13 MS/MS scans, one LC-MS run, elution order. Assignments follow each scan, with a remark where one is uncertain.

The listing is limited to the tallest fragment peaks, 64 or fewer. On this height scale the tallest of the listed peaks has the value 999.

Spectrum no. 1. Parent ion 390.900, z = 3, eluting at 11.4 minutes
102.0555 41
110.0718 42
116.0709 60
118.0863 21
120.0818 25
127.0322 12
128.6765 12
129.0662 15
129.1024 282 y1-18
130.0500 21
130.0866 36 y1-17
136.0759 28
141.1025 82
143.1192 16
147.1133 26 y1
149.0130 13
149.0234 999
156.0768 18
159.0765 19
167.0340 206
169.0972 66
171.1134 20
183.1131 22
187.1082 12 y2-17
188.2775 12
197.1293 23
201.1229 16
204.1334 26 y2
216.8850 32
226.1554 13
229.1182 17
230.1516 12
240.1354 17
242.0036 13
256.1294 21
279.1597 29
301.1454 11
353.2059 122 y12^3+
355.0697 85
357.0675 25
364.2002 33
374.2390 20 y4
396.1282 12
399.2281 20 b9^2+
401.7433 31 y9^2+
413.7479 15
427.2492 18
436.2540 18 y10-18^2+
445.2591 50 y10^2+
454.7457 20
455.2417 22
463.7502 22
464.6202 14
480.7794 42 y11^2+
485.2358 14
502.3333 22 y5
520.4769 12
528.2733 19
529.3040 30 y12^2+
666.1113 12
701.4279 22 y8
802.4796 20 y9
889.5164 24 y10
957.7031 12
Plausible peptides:
* IPASTGAAKAVGK (prob. 90%)
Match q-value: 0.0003

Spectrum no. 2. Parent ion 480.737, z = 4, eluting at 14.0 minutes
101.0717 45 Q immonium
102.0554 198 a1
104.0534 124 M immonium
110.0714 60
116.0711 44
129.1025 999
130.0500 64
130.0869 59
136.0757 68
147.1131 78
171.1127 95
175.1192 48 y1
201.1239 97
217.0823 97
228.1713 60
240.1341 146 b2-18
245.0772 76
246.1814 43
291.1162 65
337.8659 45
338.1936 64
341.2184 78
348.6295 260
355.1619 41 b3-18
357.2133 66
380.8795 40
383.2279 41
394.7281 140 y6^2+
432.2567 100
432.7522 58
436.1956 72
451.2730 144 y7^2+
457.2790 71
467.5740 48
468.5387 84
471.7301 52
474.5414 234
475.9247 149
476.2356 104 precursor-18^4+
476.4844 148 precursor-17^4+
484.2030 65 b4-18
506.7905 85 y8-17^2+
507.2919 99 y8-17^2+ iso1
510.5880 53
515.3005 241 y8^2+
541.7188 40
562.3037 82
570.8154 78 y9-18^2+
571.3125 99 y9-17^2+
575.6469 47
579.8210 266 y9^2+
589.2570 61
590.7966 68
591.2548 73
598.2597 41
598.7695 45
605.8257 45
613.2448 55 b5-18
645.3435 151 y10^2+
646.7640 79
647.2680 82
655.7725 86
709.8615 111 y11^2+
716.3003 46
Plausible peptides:
* EKDEEMEQIKRNSQR (prob. 99%)
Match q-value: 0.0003

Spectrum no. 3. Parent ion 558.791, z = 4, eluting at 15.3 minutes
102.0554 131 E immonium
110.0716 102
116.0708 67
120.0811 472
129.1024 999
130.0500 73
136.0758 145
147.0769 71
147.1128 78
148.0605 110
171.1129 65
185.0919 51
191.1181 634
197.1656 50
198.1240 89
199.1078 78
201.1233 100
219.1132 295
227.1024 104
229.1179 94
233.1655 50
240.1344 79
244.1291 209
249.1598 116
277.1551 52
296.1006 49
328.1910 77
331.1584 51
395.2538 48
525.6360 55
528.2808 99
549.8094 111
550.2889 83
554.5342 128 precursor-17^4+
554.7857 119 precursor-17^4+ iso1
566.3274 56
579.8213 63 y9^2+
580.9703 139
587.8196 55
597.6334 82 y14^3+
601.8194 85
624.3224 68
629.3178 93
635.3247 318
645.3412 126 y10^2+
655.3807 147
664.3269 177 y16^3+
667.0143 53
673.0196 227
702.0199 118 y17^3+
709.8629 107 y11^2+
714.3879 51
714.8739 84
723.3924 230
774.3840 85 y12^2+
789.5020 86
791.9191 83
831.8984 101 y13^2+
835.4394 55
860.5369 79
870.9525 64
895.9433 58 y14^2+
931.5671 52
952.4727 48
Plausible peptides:
* KLAEKDEEMEQIKRNSQR (prob. 90%)
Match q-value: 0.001

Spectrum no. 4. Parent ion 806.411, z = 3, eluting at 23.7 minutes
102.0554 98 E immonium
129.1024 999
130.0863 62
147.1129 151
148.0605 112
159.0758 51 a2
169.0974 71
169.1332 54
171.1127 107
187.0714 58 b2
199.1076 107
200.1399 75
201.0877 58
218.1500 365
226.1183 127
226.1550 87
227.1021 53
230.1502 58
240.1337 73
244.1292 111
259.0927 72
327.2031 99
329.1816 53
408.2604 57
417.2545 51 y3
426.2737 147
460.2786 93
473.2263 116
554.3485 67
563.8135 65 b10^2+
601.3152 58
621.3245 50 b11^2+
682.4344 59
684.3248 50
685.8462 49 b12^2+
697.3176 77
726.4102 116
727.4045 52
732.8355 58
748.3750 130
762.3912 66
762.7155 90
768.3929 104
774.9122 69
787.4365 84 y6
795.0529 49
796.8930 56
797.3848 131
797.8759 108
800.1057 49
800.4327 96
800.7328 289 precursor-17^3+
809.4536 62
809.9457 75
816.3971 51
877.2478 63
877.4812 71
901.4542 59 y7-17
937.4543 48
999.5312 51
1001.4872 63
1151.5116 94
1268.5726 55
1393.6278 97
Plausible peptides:
* GEVDRKLAEKDEEMEQIKRN (prob. 90%)
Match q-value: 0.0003

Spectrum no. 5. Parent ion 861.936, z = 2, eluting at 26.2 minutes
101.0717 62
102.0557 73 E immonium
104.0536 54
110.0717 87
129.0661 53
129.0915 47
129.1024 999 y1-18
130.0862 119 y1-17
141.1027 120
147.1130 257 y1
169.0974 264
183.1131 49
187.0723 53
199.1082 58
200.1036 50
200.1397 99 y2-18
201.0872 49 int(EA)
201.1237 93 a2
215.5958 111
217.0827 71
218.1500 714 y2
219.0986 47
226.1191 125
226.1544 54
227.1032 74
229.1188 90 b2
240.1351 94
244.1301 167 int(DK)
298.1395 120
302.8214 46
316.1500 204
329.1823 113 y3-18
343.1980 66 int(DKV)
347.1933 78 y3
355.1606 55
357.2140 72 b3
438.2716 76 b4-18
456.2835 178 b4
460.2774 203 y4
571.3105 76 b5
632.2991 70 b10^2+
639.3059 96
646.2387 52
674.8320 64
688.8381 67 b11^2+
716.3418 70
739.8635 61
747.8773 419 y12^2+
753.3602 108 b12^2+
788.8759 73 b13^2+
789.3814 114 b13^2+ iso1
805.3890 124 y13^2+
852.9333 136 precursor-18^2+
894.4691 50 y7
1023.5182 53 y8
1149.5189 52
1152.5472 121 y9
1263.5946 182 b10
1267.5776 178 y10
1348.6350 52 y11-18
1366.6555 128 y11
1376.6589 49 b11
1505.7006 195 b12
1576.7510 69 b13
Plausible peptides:
* IDKVDEERYDLEAK (prob. 99%)
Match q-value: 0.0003; From protein: Troponin I (B9VJM2)

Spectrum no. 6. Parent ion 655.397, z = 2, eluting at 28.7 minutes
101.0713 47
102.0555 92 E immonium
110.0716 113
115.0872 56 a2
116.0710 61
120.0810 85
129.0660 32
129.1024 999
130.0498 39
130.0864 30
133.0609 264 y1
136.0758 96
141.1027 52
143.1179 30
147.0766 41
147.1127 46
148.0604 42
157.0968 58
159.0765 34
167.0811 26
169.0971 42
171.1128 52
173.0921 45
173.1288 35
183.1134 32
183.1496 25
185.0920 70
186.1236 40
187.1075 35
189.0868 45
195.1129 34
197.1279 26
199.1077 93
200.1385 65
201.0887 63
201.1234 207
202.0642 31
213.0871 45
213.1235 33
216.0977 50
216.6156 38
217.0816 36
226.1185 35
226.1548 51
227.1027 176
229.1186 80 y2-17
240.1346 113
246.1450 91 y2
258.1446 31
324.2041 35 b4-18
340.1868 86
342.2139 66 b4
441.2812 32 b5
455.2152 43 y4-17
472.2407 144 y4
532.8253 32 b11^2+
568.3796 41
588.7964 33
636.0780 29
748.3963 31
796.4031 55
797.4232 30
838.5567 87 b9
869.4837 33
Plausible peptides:
* AAKAVGKVIPELN (prob. 90%)
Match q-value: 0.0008; From protein: Glyceraldehyde-3-phosphate dehydrogenase (D7RF66)

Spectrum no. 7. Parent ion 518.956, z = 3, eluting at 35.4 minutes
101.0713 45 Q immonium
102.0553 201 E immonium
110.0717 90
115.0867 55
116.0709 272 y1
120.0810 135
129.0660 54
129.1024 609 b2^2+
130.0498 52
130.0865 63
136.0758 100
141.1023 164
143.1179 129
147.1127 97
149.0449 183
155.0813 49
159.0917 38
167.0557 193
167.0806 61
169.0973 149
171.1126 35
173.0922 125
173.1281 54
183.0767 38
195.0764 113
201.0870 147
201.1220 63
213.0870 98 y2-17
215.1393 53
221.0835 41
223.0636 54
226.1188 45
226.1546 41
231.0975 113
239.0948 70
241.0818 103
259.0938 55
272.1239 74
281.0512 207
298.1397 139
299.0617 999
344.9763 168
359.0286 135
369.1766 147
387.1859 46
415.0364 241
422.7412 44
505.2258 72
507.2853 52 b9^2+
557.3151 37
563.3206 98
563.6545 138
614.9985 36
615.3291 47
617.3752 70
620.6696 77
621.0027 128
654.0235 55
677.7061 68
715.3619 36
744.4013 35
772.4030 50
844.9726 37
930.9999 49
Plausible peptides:
* KKGTLEDQIIQANP (prob. 60%)

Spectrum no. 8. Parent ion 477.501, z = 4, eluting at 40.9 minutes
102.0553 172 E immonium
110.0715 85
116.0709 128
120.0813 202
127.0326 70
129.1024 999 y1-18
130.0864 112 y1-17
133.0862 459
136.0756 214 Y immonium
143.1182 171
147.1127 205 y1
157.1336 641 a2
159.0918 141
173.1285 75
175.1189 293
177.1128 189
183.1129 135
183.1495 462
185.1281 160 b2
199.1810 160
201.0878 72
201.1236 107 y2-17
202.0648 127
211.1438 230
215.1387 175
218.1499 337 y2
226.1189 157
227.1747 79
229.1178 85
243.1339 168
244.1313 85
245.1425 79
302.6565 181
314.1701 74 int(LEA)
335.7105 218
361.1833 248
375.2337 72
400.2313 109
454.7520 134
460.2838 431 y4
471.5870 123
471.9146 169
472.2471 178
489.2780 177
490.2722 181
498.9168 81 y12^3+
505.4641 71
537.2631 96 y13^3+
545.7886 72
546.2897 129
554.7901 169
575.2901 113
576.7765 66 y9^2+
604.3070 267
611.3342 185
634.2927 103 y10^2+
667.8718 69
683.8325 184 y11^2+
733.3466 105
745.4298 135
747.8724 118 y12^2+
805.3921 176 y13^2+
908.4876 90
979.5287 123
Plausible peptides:
* ALIDKVDEERYDLEAK (prob. 99%)
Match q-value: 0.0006; From protein: Troponin I (B9VJM2)

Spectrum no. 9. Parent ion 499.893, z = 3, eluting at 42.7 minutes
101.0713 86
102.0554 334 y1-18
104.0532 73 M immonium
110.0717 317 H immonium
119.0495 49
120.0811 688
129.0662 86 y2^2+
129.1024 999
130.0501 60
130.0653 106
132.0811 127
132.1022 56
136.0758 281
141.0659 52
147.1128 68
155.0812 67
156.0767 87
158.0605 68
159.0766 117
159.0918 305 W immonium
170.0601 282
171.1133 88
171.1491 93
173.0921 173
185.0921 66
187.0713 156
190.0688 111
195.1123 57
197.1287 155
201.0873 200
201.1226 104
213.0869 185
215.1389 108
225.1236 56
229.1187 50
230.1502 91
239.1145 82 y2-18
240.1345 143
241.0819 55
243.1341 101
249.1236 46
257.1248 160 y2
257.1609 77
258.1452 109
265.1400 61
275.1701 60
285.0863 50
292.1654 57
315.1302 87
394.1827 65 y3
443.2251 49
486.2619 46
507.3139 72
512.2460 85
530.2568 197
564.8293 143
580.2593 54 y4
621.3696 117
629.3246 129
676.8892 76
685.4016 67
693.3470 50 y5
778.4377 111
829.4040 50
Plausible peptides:
* WDDMEKIWHHT (prob. 90%)
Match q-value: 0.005
Likely co-fragmented peptide: KQADSVAELGEQIDNLQRVKQK/5 at m/z 500.27, with y1 147.11, b2 257.16, y2 275.17, b4 443.23, b5 530.26, b6 629.32, b8 829.40

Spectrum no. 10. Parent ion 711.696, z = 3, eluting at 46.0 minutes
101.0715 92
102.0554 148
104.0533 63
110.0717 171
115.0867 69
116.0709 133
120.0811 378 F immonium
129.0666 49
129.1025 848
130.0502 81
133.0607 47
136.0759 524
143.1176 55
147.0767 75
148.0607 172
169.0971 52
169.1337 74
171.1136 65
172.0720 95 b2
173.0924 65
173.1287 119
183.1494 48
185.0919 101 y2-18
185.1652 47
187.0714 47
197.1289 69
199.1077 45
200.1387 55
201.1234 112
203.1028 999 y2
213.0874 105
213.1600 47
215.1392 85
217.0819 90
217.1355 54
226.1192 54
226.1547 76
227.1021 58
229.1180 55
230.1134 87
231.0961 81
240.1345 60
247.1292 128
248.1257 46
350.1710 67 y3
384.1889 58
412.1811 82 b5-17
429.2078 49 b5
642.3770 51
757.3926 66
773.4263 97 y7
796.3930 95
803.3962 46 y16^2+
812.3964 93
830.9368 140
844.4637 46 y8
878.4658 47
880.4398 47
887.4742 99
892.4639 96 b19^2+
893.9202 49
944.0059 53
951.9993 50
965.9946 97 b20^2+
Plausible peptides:
* NGSGLVKAGFAGDDAPRAVFPS (prob. 90%)
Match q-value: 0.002; From protein: Skeletal muscle alpha-actin (Q6TKP3)

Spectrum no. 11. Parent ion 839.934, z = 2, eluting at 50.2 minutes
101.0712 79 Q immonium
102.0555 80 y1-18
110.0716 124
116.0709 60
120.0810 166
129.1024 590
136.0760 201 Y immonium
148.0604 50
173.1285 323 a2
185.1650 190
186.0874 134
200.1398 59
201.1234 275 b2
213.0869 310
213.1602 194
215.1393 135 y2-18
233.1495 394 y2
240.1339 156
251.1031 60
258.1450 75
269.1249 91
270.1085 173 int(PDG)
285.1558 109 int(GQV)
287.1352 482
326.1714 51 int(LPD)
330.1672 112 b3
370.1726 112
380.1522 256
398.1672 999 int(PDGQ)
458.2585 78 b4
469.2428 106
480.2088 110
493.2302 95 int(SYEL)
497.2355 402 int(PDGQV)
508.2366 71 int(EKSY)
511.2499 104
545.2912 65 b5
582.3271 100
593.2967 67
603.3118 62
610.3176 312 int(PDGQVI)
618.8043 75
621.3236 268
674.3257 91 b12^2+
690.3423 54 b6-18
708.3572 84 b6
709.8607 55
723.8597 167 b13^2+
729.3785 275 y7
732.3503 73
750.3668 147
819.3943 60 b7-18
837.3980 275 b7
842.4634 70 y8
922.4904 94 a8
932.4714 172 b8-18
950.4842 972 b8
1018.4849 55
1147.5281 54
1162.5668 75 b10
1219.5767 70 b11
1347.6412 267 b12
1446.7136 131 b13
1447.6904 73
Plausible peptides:
* SLEKSYELPDGQVIT (prob. 99%)
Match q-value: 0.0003

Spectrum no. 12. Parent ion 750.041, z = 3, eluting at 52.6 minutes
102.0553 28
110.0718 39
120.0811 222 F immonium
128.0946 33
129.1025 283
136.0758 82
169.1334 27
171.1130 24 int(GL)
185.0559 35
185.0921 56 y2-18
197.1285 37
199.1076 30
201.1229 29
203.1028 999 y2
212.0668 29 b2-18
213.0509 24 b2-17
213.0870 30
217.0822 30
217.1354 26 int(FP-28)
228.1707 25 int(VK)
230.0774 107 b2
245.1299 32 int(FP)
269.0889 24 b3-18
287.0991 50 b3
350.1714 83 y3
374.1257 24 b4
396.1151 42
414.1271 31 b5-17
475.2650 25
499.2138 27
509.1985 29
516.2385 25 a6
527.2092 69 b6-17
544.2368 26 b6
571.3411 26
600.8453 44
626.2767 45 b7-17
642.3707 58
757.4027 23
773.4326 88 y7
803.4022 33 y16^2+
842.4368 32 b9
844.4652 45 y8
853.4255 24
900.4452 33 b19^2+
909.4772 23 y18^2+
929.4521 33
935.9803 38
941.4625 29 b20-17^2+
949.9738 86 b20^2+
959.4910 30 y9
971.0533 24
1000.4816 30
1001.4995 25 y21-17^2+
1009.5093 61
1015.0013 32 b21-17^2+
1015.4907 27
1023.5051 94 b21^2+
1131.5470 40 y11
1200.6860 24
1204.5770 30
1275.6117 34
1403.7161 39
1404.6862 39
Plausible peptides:
* DNGSGLVKAGFAGDDAPRAVFPS (prob. 99%)
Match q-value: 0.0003; From protein: Skeletal muscle alpha-actin (Q6TKP3)

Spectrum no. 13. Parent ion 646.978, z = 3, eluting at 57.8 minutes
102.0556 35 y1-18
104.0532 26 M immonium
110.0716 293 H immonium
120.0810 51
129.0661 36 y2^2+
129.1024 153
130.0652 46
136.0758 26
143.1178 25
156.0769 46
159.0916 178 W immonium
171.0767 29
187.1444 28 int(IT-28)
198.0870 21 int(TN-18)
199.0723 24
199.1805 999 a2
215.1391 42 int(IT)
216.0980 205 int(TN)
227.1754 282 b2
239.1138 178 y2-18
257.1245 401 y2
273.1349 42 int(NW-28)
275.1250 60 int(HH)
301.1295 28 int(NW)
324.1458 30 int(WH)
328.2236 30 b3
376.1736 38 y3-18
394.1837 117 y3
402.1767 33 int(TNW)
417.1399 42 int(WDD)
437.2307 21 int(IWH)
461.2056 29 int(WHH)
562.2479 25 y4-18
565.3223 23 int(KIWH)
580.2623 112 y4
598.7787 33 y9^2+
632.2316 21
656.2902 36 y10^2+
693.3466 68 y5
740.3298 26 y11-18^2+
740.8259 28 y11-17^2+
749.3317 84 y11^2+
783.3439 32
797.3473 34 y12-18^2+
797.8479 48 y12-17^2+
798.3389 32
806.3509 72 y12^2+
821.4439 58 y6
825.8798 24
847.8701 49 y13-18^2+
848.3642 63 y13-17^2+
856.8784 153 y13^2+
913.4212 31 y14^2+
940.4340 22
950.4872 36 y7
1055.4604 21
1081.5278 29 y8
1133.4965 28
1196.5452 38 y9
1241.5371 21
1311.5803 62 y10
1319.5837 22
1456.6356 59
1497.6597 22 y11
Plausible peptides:
* IITNWDDMEKIWHHT (prob. 99%)
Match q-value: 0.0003; From protein: Skeletal muscle alpha-actin (Q6TKP3)

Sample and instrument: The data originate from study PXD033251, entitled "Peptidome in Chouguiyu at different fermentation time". The sample originates from Siniperca chuatsi. Recorded for this sample: material: fermented fish (Chouguiyu); treatment: spontaneous fermentation; time: 8 days fermentation; extract: peptide extract (0.01 M HCl, ethanol deproteinised). Enzyme field: none; sample not digested. The instrument was Q Exactive HF, and the fragmentation method was HCD.